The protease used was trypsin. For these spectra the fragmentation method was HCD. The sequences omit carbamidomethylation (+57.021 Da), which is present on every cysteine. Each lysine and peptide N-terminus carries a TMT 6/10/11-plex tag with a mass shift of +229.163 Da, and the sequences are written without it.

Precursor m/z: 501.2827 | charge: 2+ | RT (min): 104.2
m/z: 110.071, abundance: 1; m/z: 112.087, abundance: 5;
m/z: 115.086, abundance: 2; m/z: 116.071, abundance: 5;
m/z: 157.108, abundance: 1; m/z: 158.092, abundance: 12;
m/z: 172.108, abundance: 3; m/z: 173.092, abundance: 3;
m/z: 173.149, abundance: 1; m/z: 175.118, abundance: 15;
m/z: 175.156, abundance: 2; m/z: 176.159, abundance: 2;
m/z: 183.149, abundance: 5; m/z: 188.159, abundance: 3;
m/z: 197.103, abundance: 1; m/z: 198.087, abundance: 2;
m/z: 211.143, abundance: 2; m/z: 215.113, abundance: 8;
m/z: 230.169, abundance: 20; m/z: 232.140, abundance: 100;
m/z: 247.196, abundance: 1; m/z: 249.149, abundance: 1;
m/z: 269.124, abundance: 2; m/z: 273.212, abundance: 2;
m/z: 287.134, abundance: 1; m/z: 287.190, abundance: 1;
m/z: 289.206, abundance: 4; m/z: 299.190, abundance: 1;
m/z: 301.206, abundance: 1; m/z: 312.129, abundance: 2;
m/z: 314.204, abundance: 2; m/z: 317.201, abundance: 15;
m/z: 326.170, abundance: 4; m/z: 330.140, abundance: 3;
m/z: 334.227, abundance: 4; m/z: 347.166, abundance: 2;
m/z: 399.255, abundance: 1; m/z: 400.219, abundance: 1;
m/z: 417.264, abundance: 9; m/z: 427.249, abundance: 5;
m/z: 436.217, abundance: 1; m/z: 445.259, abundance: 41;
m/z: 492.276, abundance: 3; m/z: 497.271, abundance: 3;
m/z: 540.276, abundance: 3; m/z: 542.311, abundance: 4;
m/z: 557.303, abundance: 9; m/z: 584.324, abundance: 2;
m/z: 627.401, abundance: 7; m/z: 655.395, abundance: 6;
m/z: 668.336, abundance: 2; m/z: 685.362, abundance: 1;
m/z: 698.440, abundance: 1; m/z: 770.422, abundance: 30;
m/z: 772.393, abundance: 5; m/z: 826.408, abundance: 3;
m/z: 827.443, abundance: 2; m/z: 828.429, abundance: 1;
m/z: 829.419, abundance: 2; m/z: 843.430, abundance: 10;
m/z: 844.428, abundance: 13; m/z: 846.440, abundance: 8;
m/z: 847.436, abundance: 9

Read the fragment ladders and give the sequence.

The precursor's neutral mass is 1000.551 Da, given m/z 501.2827 and charge 2+.

y series, reading in from the C-terminus, initial value water plus a proton (19.018):
y1 175.118: +156.100 = R
y2 232.140: +57.022 = G
y3 347.166: +115.026 = D
y5 557.303: +210.137 = a gap, perhaps L/I + P
y6 685.362: +128.059 = Q
Remainder from the last y ion to MH+: 316.20 = S with the terminal +229.16

Starting from a proton (1.007), the b series reads from the N-terminus:
b1 317.201: +316.194 = S with the terminal +229.16
b2 445.259: +128.058 = Q
b3 542.311: +97.052 = P
b4 655.395: +113.084 = L/I
b5 770.422: +115.027 = D
b6 827.443: +57.021 = G
Subtract the last b ion from the whole peptide (MH+, less water): 156.10 = R

The spectrum is assigned to SQPIDGR, calculated mass 1000.550 Da. Caveat: nothing in these steps tells L from I.

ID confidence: very high, 99%
Fragment assignments: y(1) (175.12); y(2) (232.14); y(3) (347.17); y(5) (557.30); y(6) (685.36); b(1) (317.20); b(2) (445.26); b(3) (542.31); b(4) (655.40); b(5) (770.42); b(6) (827.44); y(1)-H2O (157.11); y(1)-NH3 (158.09); y(2)-NH3 (215.11); y(3)-NH3 (330.14); y(5)-NH3 (540.28); y(6)-NH3 (668.34); b(2)-H2O (427.25); a(1) (289.21); a(2) (417.26); a(4) (627.40); p-H2O++ (492.28); int. PI-CO (183.15); int. PI (211.14); int. PID (326.17); R-NH3 immonium (112.09); whole tag (230.17)